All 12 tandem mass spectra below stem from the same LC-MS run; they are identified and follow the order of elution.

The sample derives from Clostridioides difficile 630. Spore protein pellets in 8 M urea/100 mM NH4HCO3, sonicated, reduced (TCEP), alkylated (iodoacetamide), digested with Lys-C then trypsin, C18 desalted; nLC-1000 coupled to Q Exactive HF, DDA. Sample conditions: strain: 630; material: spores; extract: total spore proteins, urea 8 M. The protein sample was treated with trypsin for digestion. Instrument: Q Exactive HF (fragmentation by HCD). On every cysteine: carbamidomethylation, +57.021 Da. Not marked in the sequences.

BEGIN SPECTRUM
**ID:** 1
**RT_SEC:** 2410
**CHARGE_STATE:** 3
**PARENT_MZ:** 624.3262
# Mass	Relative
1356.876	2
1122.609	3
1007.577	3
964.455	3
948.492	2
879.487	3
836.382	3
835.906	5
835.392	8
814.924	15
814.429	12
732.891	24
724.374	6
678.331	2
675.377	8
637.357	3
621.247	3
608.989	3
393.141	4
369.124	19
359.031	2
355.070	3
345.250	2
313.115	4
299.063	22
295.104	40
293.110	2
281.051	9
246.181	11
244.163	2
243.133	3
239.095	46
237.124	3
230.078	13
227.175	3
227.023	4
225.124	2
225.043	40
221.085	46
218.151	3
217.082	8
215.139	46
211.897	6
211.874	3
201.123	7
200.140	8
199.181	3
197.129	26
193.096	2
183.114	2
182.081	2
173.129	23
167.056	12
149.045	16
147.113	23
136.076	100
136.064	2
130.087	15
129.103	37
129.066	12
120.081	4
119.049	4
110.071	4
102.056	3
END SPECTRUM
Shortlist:
#1 EIYN[+0.9840]NLDKNKYEVVK via the M+1 peak | good
PTMs: deamidation on N4
Theoretical neutral mass: 1868.9520 Da
Ion assignments: 136.076 is Imm-Y, 215.139 is a2, 129.103 is y1-H2O, 732.891 is y12++, 147.113 is y1, 173.129 is y3++, 814.924 is y13++ isotope, 130.087 is y1-NH3, 814.429 is y13++, 246.181 is y2, 675.377 is y11++, 724.374 is y12-NH3++, 393.141 is internal YN[+0.9840]N, 879.487 is y7, 1007.577 is y8, 102.056 is a1, 637.357 is y5, 1122.609 is y9, 243.133 is b2, 345.250 is y3, 225.124 is b2-H2O

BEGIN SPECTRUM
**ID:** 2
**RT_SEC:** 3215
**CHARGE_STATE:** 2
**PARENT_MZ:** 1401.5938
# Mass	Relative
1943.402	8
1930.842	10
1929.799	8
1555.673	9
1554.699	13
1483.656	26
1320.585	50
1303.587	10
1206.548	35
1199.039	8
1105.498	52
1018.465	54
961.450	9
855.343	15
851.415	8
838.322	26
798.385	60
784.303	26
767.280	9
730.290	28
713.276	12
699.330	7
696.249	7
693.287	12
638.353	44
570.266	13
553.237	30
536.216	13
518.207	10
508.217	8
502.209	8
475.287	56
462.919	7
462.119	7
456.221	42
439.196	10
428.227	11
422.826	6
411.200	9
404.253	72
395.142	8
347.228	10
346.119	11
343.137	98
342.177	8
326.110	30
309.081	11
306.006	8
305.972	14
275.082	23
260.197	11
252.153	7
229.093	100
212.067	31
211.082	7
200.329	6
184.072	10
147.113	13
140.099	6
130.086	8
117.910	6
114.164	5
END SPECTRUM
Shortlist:
#1 NNNLNCAATNCAYNTSGYCYAGSIK via the M+1 peak | firm
PTMs: only the fixed ones
Theoretical neutral mass: 2800.1639 Da
Ion assignments: 229.093 is b2, 343.137 is b3, 404.253 is y4, 798.385 is y7, 475.287 is y5, 1018.465 is y9, 1105.498 is y10, 1320.585 is y12, 638.353 is y6, 456.221 is b4, 1206.548 is y11, 212.067 is b2-NH3, 326.110 is b3-NH3, 553.237 is b5-NH3, 730.290 is b6, 1483.656 is y13, 784.303 is b7-NH3, 275.082 is internal NC, 855.343 is b8-NH3, 147.113 is y1, 1554.699 is y14, 570.266 is b5, 713.276 is b6-NH3, 346.119 is internal NCA, 260.197 is y2, 428.227 is a4, 439.196 is b4-NH3, 347.228 is y3, 961.450 is y8, 342.177 is internal NNL, 502.209 is internal NLNC, 1929.799 is y17, 395.142 is internal CAY, 130.086 is y1-NH3, 211.082 is b2-H2O

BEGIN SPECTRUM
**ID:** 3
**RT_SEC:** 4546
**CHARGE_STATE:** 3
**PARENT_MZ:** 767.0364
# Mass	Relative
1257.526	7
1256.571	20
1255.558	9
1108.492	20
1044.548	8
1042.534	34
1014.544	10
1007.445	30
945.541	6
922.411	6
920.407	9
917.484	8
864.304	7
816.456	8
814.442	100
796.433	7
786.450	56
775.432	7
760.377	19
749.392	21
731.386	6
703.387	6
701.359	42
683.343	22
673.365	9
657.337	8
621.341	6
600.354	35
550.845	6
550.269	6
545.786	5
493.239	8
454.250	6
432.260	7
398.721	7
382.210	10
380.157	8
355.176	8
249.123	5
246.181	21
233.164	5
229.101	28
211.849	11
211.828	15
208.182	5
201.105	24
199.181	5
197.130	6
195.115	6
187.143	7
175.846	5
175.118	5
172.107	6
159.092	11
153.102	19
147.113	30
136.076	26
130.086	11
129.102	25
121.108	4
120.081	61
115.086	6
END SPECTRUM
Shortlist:
#1 RVTEGGTLPMFTSCCPAWVK via the M+2 peak | firm
PTMs: only the fixed ones
Theoretical neutral mass: 2296.0803 Da
Ion assignments: 814.442 is b8, 120.081 is b2-NH3++, 786.450 is a8, 701.359 is b7, 600.354 is y5, 1042.534 is b10, 147.113 is y1, 1007.445 is y8, 229.101 is internal PM, 129.102 is y1-H2O, 201.105 is internal PM-CO, 683.343 is b7-H2O, 246.181 is y2, 1108.492 is y9, 1256.571 is y10 isotope, 760.377 is y6, 159.092 is Imm-W, 130.086 is y1-NH3, 1014.544 is a10, 1255.558 is y10, 673.365 is a7, 920.407 is y7, 355.176 is internal PAW, 796.433 is b8-H2O, 398.721 is b8-H2O++, 432.260 is y3, 249.123 is internal FT

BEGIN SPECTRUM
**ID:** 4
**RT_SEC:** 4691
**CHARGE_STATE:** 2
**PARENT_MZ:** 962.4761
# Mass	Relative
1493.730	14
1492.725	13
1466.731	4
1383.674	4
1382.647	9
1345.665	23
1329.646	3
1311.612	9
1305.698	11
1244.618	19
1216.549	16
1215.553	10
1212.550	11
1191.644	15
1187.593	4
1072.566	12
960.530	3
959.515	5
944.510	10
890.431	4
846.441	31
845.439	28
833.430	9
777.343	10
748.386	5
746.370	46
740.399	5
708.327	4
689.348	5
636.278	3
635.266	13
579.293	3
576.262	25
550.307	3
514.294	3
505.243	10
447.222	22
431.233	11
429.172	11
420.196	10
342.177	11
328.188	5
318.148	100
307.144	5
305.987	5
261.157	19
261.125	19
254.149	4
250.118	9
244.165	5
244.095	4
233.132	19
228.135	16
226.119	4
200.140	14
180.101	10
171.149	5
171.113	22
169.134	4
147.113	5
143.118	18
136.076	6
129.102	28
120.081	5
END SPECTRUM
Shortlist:
#1 GIM[+15.9949]IFTGDQVVGIEGENK via the M+1 peak | firm
PTMs: oxidation on M3
Theoretical neutral mass: 1921.9455 Da
Ion assignments: 318.148 is b3, 746.370 is y7, 846.441 is y8 isotope, 129.102 is y1-H2O, 845.439 is y8, 576.262 is y5, 1345.665 is y13, 171.113 is b2, 447.222 is y4, 261.125 is internal IM[+15.9949], 261.157 is y2, 1244.618 is y12, 233.132 is internal IM[+15.9949]-CO, 143.118 is a2, 228.135 is internal QV, 200.140 is internal QV-CO, 1493.730 is y14 isotope, 1492.725 is y14, 1072.566 is y10, 431.233 is b4, 944.510 is y9, 689.348 is y6, 120.081 is Imm-F, 147.113 is y1, 254.149 is b3-CH4SO, 1187.593 is y11, 244.095 is internal DQ

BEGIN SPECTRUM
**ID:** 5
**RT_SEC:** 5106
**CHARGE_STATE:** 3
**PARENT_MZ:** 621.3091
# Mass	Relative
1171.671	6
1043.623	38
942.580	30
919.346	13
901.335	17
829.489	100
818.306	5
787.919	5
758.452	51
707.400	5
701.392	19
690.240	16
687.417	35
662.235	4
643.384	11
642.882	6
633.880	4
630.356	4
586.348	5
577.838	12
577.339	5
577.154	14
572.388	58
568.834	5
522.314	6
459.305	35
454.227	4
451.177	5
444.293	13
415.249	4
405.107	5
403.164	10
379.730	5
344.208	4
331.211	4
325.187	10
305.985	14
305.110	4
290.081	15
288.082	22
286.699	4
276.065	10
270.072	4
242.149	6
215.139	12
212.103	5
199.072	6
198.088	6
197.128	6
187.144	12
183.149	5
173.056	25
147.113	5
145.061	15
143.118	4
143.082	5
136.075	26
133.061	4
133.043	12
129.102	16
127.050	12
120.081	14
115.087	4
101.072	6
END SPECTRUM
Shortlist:
#1 N[+0.9840]GDCELQTIAADLGVRK via the M+1 peak | good
PTMs: deamidation on N1
Theoretical neutral mass: 1859.9047 Da
Ion assignments: 829.489 is y8, 572.388 is y5, 758.452 is y7, 1043.623 is y10, 687.417 is y6, 459.305 is y4, 942.580 is y9, 173.056 is b2, 288.082 is b3, 901.335 is b8-H2O, 690.240 is b6, 129.102 is y1-H2O, 145.061 is a2, 290.081 is internal CE, 577.154 is b5, 919.346 is b8, 133.043 is Imm-C(cam), 215.139 is internal TI, 577.838 is y11-H2O++ isotope, 187.144 is internal TI-CO, 643.384 is y12++ isotope, 276.065 is internal DC, 403.164 is internal CEL, 242.149 is internal LQ, 522.314 is y10++, 642.882 is y12++, 101.072 is Imm-Q, 197.128 is internal TI-H2O, 1171.671 is y11, 379.730 is y7++, 405.107 is internal DCE, 577.339 is y11-H2O++, 586.348 is y11++, 143.082 is internal AA, 147.113 is y1, 707.400 is y13++, 818.306 is b7, 633.880 is y12-H2O++, 344.208 is y6++, 115.087 is internal AA-CO, 286.699 is y5++, 270.072 is b3-H2O, 415.249 is y8++

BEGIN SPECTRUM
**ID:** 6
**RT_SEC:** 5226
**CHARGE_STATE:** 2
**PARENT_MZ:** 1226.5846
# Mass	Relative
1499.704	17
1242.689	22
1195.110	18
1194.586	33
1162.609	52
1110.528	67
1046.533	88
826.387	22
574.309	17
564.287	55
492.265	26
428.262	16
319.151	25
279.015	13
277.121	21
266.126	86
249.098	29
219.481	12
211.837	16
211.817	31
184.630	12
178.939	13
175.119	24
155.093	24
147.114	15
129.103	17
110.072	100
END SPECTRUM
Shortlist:
#1 HQANLFDSDLSLPGYSVDAM[+15.9949]VR via the M+1 peak | good
PTMs: oxidation on M20
Theoretical neutral mass: 2450.1536 Da
Ion assignments: 110.072 is Imm-H, 1046.533 is y10-CH4SO, 266.126 is b2, 1110.528 is y10, 564.287 is b5, 249.098 is b2-NH3, 492.265 is y4, 319.151 is b3-H2O, 175.119 is y1, 826.387 is b7, 428.262 is y4-CH4SO

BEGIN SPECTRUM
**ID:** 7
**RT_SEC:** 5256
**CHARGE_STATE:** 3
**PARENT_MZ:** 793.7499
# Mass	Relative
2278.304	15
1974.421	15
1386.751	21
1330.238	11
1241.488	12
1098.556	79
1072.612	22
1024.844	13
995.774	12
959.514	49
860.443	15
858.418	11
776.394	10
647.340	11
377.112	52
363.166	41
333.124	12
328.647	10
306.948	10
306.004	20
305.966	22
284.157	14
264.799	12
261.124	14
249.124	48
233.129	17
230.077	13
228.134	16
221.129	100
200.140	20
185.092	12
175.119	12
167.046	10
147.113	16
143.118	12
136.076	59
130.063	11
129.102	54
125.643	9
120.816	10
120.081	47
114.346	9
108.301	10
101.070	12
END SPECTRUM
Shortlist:
#1 TFNLAGM[+15.9949]QLSNIIVNNDELKK via the M+1 peak | good
PTMs: oxidation on M7
Theoretical neutral mass: 2377.2311 Da
Ion assignments: 221.129 is a2, 129.102 is y1-H2O, 959.514 is y8, 249.124 is b2, 120.081 is Imm-F, 363.166 is b3, 1072.612 is y9, 1386.751 is y12, 147.113 is y1, 860.443 is y7, 101.070 is Imm-Q, 333.124 is internal GM[+15.9949]Q

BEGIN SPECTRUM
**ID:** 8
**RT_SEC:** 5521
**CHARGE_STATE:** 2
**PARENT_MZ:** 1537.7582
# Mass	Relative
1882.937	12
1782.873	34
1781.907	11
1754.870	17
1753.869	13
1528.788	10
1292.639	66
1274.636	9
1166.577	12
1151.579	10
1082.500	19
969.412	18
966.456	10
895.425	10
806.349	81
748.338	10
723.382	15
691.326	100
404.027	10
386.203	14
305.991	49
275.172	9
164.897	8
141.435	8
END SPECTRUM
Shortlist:
#1 RCASTATFVTAGSSLASLPILYN[+0.9840]GTEEQK via the M+1 peak | good
PTMs: deamidation on N23
Theoretical neutral mass: 3072.5074 Da
Ion assignments: 691.326 is y6, 806.349 is y7, 1292.639 is y11, 1082.500 is y9, 969.412 is y8, 386.203 is y3-H2O, 1166.577 is b11, 1781.907 is b18, 748.338 is b7, 895.425 is b8, 275.172 is y2, 1274.636 is y11-H2O

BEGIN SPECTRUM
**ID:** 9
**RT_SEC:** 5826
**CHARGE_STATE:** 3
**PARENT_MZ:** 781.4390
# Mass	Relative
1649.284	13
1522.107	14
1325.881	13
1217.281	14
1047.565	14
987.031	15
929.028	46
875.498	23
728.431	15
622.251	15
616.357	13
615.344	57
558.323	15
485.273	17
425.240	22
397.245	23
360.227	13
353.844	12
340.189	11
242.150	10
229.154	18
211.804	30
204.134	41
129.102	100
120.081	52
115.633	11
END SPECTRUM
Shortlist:
#1 AGLKDPNRPIGSFLFLGPTGVGK via the M+1 peak | good
PTMs: none
Theoretical neutral mass: 2340.2954 Da
Ion assignments: 129.102 is y1-H2O, 615.344 is y7, 120.081 is Imm-F, 929.028 is y18++, 204.134 is y2, 875.498 is y9, 485.273 is b5, 558.323 is y6, 728.431 is y8, 360.227 is y4, 242.150 is b3

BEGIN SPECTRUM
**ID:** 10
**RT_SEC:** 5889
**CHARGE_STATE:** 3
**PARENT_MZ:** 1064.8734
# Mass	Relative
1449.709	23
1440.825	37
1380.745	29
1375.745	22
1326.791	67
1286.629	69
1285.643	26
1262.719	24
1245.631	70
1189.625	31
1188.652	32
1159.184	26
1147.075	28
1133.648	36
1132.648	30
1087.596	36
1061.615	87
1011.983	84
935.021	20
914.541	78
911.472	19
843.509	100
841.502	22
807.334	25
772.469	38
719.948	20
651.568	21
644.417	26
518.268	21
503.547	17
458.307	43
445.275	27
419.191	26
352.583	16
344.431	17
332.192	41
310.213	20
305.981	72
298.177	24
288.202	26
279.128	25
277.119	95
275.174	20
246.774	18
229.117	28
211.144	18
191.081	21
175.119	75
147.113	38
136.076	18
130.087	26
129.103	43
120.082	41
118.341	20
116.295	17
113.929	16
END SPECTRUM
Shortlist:
#1 ALEAANM[+15.9949]TIEDIDLVEANEAFAAQSVAVIR via the M+2 peak | good
PTMs: oxidation on M7
Theoretical neutral mass: 3189.5864 Da
Ion assignments: 843.509 is y8, 1061.615 is y10, 914.541 is y9, 175.119 is y1, 458.307 is y4, 120.082 is Imm-F, 772.469 is y7, 1133.648 is y11 isotope, 1132.648 is y11, 419.191 is internal EAFA, 644.417 is y6, 288.202 is y2, 1375.745 is y13

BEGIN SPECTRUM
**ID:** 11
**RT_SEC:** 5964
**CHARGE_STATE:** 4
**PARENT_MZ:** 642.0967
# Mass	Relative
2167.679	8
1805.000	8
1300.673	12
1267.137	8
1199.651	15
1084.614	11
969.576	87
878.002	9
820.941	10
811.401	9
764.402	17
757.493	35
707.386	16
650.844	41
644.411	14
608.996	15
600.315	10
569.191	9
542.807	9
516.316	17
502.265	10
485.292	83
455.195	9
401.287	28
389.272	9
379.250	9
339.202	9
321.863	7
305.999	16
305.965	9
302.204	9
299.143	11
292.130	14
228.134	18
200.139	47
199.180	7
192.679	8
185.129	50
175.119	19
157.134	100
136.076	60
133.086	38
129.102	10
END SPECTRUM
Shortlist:
#1 ALATYYQLINLTDDPDLKDILR via the M+1 peak | firm
PTMs: none
Theoretical neutral mass: 2563.3534 Da
Ion assignments: 157.134 is a2, 969.576 is y8, 485.292 is y8++, 136.076 is Imm-Y, 185.129 is b2, 200.139 is internal IN-CO, 650.844 is y11++, 757.493 is y6, 401.287 is y3, 175.119 is y1, 228.134 is internal IN, 516.316 is y4, 764.402 is y13++, 707.386 is y12++, 292.130 is internal YQ, 644.411 is y5, 1300.673 is y11, 1084.614 is y9, 600.315 is y10++, 820.941 is y14++, 502.265 is b5-H2O, 811.401 is b7, 339.202 is b4-H2O, 542.807 is y9++, 379.250 is y6++, 455.195 is internal YYQ

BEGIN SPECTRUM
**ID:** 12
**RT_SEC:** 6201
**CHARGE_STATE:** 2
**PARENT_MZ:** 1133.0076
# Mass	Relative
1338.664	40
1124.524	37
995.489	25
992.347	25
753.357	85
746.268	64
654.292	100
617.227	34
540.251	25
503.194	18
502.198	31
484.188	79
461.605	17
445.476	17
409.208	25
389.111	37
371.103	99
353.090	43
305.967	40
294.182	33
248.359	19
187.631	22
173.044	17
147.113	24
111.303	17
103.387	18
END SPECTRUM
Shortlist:
#1 CGTSLDEYTIEEIVNMDFK via the M+1 peak | firm
PTMs: only the fixed ones
Theoretical neutral mass: 2263.0025 Da
Ion assignments: 654.292 is y5, 753.357 is y6, 1338.664 is y11, 1124.524 is y9, 294.182 is y2, 540.251 is y4, 409.208 is y3, 995.489 is y8, 147.113 is y1